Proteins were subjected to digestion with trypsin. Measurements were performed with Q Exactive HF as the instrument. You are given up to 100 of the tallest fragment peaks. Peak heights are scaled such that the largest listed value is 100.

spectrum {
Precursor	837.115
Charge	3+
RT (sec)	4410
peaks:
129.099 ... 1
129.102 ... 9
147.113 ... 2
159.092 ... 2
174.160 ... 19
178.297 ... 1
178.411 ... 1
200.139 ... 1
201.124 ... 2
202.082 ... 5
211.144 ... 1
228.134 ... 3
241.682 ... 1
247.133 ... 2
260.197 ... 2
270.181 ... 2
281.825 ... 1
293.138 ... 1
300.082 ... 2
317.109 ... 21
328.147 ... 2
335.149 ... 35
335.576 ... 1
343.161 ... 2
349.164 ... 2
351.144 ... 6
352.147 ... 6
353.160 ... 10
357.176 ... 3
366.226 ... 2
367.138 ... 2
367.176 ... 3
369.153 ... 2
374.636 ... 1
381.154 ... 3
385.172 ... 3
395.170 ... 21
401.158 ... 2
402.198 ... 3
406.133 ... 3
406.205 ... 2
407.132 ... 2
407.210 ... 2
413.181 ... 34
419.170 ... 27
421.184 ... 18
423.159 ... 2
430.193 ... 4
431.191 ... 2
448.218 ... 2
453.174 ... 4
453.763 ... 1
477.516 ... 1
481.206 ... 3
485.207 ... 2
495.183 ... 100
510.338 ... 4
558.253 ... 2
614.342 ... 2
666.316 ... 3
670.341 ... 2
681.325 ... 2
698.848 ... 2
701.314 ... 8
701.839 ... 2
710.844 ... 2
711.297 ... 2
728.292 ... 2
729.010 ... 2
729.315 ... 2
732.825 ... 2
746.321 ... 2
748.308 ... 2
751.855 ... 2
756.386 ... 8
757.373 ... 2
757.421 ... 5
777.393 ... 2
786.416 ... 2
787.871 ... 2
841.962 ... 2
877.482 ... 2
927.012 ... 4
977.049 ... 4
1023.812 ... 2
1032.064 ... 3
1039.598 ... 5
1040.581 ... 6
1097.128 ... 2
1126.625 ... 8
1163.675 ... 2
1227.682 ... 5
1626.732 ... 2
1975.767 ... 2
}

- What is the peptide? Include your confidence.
  SNDIQVVAINDLTSPTM[Oxidation]LAHLLK
Estimated confidence: very strong

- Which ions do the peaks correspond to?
  129.102 is y(1)-H2O; 147.113 is y(1); 202.082 is b(2); 260.197 is y(2); 300.082 is b(3)-NH3; 317.109 is b(3); 402.198 is a(4); 430.193 is b(4); 510.338 is y(4); 558.253 is b(5); 614.342 is y(11)++; 756.386 is b(7); 841.962 is y(15)++; 877.482 is y(16)++; 927.012 is y(17)++; 1032.064 is y(19)-NH3++; 1039.598 is y(9); 1040.581 is y(19)++; 1097.128 is y(20)++; 1126.625 is y(10); 1163.675 is y(11)-CH4SO; 1227.682 is y(11)

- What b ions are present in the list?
  b2, b3, b4, b5 and b7.

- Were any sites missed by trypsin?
  None.

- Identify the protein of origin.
  Glyceraldehyde-3-phosphate dehydrogenase (gap, A0A0E3CRJ7, Lacticaseibacillus rhamnosus), residues 28 to 50 (shared; other genes: 1).

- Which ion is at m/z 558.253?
  The peak at m/z 558.253 is b(5): the first 5 residues (SNDIQ), charge 1+.